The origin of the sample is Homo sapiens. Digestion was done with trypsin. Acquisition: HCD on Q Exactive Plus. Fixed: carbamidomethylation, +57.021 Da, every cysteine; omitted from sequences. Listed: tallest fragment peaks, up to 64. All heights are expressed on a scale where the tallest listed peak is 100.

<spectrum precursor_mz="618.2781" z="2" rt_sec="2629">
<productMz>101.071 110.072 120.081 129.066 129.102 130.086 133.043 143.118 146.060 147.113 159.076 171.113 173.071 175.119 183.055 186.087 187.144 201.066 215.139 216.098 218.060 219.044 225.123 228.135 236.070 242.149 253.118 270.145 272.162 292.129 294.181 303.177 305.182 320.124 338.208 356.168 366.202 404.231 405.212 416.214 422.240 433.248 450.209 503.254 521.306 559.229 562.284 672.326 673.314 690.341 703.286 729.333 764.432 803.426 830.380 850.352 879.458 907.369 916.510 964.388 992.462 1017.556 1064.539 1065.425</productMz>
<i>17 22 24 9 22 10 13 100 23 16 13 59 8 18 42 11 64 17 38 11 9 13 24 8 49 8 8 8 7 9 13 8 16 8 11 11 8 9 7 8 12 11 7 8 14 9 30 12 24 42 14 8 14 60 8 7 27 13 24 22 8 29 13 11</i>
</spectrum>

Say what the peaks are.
{"y2": 236.07, "y5": 559.23, "y7": 703.29, "y8": 850.35, "y9": 907.37, "y10": 964.39, "y11": 1065.43, "b2": 171.11, "b3": 272.16, "y2-H2O": 218.06, "a2": 143.12, "int(TGG)": 216.10, "int(FGS)": 292.13, "imm H": 110.07, "imm F": 120.08, "imm C(cam)": 133.04}

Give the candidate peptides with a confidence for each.
GLTGGFGSHSVCG
Conf.: secure

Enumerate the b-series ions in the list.
b2 and b3.